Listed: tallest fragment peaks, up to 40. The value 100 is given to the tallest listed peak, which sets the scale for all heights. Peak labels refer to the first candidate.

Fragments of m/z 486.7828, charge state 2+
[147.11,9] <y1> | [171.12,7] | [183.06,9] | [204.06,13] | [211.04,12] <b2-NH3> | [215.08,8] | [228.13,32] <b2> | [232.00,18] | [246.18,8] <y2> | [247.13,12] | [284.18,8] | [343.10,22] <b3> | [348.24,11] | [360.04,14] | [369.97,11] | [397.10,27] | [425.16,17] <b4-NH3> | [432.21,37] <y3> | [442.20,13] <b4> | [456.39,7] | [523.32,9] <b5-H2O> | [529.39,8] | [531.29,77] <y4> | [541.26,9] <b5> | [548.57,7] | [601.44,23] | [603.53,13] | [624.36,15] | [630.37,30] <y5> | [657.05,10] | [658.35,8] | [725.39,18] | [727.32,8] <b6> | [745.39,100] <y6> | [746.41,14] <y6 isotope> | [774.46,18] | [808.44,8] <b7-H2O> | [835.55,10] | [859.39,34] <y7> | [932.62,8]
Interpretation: INDVVWVK
Assignment confidence: 99%
Modified residues: none
Elemental formula: C46H73N11O12
Calculated mass: 971.5440 Da
Measured neutral mass: 971.551 Da
Order not fixed by the main ion series: none

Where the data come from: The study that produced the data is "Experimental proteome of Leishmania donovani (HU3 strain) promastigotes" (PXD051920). Source species: Leishmania donovani. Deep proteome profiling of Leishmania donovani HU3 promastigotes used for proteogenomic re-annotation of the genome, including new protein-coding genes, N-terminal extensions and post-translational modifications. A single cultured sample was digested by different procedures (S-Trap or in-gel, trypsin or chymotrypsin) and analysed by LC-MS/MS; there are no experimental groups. The sample: strain: HU3; material: promastigote cells; time: mid-logarithmic growth phase; medium: RPMI with 10% fetal bovine serum and hemin. Enzyme: trypsin. The peptides were measured on LTQ Orbitrap Velos. Low-resolution MS/MS; allow 0.5 m/z on fragment masses.